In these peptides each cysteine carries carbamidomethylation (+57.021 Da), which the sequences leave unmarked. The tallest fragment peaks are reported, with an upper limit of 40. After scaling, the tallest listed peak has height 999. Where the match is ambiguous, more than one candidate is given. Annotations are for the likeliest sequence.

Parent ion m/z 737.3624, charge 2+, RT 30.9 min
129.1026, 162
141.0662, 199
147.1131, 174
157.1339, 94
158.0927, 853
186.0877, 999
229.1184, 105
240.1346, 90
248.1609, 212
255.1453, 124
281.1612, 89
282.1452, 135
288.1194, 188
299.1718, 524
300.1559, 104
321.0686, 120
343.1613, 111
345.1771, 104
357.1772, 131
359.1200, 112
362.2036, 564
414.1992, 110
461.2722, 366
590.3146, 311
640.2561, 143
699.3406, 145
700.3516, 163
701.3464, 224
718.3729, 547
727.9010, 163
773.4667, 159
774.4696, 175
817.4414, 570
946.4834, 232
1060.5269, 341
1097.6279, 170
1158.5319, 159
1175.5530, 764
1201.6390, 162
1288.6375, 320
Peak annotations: y1-H2O 129.1026, y1 147.1131, a2 158.0927, b2 186.0877, LD internal 229.1184, y2 248.1609, b3-H2O 281.1612, b3-NH3 282.1452, b3 299.1718, ALD internal 300.1559, LDN internal 343.1613, y3-NH3 345.1771, EVQ internal 357.1772, DNE internal 359.1200, y3 362.2036, b4 414.1992, y4 461.2722, y5 590.3146, b6-NH3 640.2561, y6-NH3 701.3464, y6 718.3729, y7 817.4414, y8 946.4834, y9 1060.5269, y10-NH3 1158.5319, y10 1175.5530, y11 1288.6375
Interpretation: NALDNEVQEVNTK
Est. probability: 99%
Monoisotopic mass: 1472.7107 Da | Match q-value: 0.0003 | From protein: Major antigen-like (LOC116302485, A0A6P8ILG1) | Position in protein: 594-606 | Observed mass: 1472.710 Da | Peptide ends: one end was not made by the enzyme | Stretches of unproven order: N1-A2

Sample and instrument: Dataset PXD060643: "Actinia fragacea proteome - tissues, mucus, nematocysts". The sample under study is from Actinia fragacea. Proteome survey of the sea anemone Actinia fragacea, comparing the venomous nematocyst extract with four tissues (acrorhagi, tentacles, mesenteric filaments, column) and mucus secretion. Nematocysts were isolated from pooled tentacles of specimen batches, and tissues and mucus were dissected from three specimens, to catalogue toxins, antimicrobial peptides and other bioactive proteins. Sample details: extract: SDT buffer protein extract, trypsin digest. enzyme=trypsin. Instrument = Q Exactive HF; fragmentation = HCD.